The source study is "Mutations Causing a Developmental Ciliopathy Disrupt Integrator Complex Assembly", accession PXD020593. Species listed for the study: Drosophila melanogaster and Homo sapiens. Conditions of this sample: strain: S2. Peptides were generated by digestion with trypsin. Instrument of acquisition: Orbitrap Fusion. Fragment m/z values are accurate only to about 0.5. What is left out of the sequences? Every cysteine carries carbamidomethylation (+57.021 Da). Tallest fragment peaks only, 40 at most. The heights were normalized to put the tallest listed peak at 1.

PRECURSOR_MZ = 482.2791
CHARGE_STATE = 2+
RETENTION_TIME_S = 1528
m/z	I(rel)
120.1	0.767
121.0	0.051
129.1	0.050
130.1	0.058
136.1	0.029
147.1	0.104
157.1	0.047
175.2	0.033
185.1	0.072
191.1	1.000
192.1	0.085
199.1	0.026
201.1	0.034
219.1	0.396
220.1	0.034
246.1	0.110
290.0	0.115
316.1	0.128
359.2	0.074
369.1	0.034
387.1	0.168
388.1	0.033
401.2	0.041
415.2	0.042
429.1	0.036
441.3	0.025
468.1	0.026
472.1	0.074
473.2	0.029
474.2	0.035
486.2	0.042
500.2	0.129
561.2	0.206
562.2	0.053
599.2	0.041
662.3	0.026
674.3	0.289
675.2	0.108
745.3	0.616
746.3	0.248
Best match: AFALSDIVK
Conf.: 99%
Lower-ranked matches: -
Formula: C45H74N10O13
Explained intensity: 78%
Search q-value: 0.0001
Order not fixed by the main ion series: A1-F2
Identified fragments:
147.1  y1
246.1  y2
359.2  y3
474.2  y4
561.2  y5
674.3  y6
745.3  y7
219.1  b2
290.0  b3
130.1  y1-NH3
201.1  b2-H2O
472.1  b5-H2O
191.1  a2
120.1  Imm-F
562.2  y5 isotope
675.2  y6 isotope
746.3  y7 isotope